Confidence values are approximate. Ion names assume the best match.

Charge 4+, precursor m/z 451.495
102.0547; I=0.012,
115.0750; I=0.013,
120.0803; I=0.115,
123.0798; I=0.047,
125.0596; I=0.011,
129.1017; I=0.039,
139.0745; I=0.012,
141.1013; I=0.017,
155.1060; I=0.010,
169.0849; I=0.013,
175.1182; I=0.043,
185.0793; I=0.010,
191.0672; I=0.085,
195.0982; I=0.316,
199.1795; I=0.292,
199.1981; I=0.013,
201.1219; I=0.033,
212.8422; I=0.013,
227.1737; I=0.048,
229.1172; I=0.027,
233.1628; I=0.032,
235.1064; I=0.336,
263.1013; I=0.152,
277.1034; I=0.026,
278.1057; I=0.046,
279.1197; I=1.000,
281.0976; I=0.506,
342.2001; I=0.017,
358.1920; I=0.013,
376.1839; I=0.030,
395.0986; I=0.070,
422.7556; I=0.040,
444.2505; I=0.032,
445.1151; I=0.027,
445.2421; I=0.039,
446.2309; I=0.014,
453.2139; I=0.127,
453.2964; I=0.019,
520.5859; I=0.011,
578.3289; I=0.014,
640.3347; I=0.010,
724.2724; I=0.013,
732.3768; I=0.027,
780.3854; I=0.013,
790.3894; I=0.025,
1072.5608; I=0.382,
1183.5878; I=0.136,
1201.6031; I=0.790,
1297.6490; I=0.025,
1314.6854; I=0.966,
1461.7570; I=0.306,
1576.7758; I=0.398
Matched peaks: no ion series assigned
Matches: no reliable match
Measured neutral mass: 1801.951 Da

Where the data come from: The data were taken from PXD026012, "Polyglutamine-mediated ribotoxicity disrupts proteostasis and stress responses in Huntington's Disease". The study's record names Homo sapiens and Mus musculus. Proteins were cut into peptides with trypsin. Where isotope peaks gave a fragment's charge, it was converted to its singly charged m/z.